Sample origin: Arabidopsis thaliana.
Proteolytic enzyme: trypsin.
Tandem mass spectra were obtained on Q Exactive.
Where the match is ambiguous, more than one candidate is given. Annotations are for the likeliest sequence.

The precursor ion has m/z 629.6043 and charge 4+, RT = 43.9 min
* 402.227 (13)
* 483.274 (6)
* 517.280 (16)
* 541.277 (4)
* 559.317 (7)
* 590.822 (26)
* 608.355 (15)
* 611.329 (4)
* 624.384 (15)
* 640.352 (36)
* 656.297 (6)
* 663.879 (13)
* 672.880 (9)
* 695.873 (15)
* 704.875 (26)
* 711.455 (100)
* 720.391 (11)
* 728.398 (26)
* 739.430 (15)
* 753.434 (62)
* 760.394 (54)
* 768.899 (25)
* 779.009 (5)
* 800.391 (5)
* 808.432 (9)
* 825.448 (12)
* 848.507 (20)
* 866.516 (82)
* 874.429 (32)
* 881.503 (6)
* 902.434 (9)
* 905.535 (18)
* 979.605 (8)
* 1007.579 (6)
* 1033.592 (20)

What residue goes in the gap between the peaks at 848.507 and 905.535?
Between the peaks lies a gap of 57.028, matching glycine (G), for which the residue mass is 57.021.

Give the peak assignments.
y6 = 711.46, y7 = 848.51, y8 = 905.54, y9 = 1033.59, y10^2 = 590.82, y11^2 = 640.35, y12^2 = 704.88, y13^2 = 768.90, y14^2 = 825.45, b5 = 624.38, b6 = 753.43, b7 = 866.52, b8 = 979.61, y11-CH4SO^2 = 608.36, y12-CH4SO^2 = 672.88, y12-H2O^2 = 695.87, y13-NH3^2 = 760.39

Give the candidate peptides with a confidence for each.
{"KPIVWEILQEVM[Oxidation]QGHPVLLNR": "very strong"}

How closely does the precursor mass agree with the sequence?
theoretical_mz=629.6018; error=+4.0 ppm.